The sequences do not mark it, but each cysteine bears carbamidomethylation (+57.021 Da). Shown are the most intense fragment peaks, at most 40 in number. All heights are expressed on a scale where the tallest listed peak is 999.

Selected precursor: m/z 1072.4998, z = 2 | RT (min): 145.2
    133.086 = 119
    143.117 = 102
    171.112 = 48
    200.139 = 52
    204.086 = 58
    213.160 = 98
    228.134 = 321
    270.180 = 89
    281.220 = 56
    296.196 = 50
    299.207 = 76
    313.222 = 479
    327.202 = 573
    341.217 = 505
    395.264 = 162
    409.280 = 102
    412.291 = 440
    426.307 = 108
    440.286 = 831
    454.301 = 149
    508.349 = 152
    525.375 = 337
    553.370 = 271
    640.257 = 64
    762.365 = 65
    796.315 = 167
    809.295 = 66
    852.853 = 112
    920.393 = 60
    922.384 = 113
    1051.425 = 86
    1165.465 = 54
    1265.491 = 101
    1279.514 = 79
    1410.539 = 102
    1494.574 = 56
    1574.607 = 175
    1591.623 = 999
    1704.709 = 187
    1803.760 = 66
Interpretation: LGGIVLPNDGQCHLENNMY [90%]
Modifications: only the fixed ones
Elemental formula: C91H142N26O30S2
Share of listed intensity explained: 79%
Backbone bonds with an ion: 8 of 18
Protein match: Integrin beta-1 (ITGB1, P05556)
Measured neutral mass: 2142.985 Da
Assigned peaks: a2 143.12, b2 171.11, a3 200.14, internal-IV 213.16, b3 228.13, internal-GIV 270.18, a4 313.22, internal-GGIV 327.20, b4 341.22, a5 412.29, b5 440.29, a6 525.38, b6 553.37, y13^2 796.32, y14^2 852.85, y7 920.39, y10 1265.49, y12 1494.57, y13-17 1574.61, y13 1591.62, y14 1704.71, y15 1803.76

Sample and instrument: The analysed material came from Homo sapiens. Conditions of this sample: material: breast tumour tissue (FFPE) spiked with super-SILAC mix. The fragments were produced by HCD.